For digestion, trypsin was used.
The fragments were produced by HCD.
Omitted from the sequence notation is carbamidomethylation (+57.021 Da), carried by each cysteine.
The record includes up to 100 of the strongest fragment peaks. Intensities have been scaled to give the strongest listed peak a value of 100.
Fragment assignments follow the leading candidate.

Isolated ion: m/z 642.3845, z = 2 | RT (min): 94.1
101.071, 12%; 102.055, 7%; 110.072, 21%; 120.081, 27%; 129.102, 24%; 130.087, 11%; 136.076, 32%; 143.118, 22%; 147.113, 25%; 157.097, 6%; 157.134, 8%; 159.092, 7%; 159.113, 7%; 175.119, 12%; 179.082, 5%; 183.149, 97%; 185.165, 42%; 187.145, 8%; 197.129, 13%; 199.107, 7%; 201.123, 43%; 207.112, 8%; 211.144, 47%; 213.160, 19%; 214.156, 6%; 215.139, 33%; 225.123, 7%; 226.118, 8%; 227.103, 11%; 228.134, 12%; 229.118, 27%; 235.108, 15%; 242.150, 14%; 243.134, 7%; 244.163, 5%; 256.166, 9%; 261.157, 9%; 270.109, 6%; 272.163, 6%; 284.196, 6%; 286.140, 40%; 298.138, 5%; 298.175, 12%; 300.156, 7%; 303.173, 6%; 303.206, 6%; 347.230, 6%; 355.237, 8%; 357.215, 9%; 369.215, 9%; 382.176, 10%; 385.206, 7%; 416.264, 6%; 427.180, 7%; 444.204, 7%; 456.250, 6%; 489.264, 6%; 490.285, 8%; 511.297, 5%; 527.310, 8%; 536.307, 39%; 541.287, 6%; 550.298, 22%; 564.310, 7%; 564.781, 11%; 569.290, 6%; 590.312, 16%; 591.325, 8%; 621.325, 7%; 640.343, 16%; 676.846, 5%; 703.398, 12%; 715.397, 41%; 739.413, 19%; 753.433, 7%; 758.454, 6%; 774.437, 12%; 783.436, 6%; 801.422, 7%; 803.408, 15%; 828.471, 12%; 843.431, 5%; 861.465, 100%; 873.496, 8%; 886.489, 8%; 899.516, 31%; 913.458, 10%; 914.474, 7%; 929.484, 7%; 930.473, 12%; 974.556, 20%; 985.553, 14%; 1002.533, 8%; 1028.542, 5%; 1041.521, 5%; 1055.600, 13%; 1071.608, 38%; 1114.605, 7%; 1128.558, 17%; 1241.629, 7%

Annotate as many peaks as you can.
102.055 Imm-E; 129.102 y1-H2O; 130.087 y1-NH3; 147.113 y1; 185.165 a2; 213.160 b2; 286.140 internal EGV; 298.175 internal PIS; 303.206 y3; 369.215 internal PISA; 489.264 y5; 527.310 y11-H2O²⁺; 536.307 y11²⁺; 590.312 y6; 703.398 y7; 774.437 y8; 861.465 y9; 974.556 y10; 1071.608 y11

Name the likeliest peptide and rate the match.
VLPISALTGEGVK, 99%

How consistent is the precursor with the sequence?
Using the theoretical m/z of 642.3821, one obtains an error of +3.7 ppm.